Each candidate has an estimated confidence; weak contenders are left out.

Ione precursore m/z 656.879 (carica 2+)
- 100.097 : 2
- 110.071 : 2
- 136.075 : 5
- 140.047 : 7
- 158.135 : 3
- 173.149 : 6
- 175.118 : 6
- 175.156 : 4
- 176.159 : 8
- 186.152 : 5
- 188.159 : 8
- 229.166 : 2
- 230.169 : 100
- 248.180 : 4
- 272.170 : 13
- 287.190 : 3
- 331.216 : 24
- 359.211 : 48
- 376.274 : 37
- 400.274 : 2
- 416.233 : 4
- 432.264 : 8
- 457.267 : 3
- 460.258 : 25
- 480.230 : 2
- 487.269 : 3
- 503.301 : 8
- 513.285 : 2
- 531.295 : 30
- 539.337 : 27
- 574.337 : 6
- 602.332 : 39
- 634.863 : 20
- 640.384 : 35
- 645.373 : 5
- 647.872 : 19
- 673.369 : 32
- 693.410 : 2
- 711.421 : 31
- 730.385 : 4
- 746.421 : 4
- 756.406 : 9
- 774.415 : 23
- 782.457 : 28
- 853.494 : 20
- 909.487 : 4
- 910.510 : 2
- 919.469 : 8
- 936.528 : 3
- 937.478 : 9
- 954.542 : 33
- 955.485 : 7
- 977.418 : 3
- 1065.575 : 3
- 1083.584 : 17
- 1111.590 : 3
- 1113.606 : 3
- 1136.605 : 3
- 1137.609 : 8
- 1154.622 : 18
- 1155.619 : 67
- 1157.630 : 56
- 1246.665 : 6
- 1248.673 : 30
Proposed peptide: (tmt)-ETAAATYK(tmt) - very strong
Modifications: a TMT 6/10/11-plex tag on the N-terminus and a TMT 6/10/11-plex tag on K8
Elemental formula: C53[13C]8H99N11[15N]2O18
Explained intensity: 65%
Source protein: WSC domain-containing protein (NEMVEDRAFT_v1g217904, A7SV14)
Protein positions: 69-76
Organism: Nematostella vectensis
Neutral mass: 1311.743 Da
Residues the ladder does not order: none
Annotated peaks: 136.075 -> imm Y | 230.169 -> tag ion | 331.216 -> a1 | 359.211 -> b1 | 376.274 -> y1 | 432.264 -> a2 | 460.258 -> b2 | 503.301 -> a3 | 513.285 -> b3-18 | 531.295 -> b3 | 539.337 -> y2 | 574.337 -> a4 | 602.332 -> b4 | 640.384 -> y3 | 645.373 -> a5 | 647.872 -> precursor-18^2 | 673.369 -> b5 | 693.410 -> y4-18 | 711.421 -> y4 | 746.421 -> a6 | 756.406 -> b6-18 | 774.415 -> b6 | 782.457 -> y5 | 853.494 -> y6 | 909.487 -> a7 | 919.469 -> b7-18 | 936.528 -> y7-18 | 937.478 -> b7 | 954.542 -> y7

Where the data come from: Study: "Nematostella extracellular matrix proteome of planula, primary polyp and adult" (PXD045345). The sample comes from Nematostella vectensis. Sample conditions: material: decellularized mesoglea (extracellular matrix). Enzymatic digestion was performed using trypsin. The instrument was Q Exactive.